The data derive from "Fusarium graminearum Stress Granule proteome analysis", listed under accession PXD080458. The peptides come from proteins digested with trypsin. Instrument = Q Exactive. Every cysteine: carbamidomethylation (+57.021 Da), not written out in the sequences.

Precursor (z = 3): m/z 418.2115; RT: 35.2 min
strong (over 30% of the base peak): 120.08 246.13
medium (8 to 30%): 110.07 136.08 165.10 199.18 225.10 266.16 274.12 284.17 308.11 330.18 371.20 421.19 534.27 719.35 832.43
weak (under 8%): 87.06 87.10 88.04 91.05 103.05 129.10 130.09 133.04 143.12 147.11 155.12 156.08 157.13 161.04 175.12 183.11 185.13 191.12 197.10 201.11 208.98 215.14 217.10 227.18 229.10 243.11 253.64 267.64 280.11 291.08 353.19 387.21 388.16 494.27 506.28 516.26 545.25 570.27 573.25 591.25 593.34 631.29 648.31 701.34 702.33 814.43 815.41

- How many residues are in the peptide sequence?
  It contains 10 residues.

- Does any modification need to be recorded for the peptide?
  No, none.

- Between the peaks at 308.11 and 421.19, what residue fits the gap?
  The residue matching the gap of 113.08 is leucine or isoleucine (L/I), residue mass 113.08.

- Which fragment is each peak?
  y1 (147.11), y2 (284.17), y3 (371.20), y4^2 (267.64), y5 (648.31), y7 (832.43), b2 (308.11), b3 (421.19), b4 (534.27), y1-18 (129.10), y1-17 (130.09), y2-18 (266.16), y3-18 (353.19), y4-18 (516.26), y5-17 (631.29), y7-18 (814.43), y7-17 (815.41), b6-18 (701.34), b6-17 (702.33), b9-17^2 (545.25), a2 (280.11), IA-28 internal (157.13), IA internal (185.13), SH-28 internal (197.10), II-28 internal (199.18), SH internal (225.10), II internal (227.18), CI-28 internal (246.13), CI internal (274.12), CII internal (387.21), YSH internal (388.16), immonium N (87.06), immonium H (110.07), immonium F (120.08), immonium C(cam) (133.04), immonium Y (136.08)

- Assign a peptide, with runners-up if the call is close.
  FCIIANYSHK
Probability correct: 99%

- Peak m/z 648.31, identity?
  The peak at m/z 648.31 comes from y5, that is, the last 5 residues (NYSHK), charge 1+.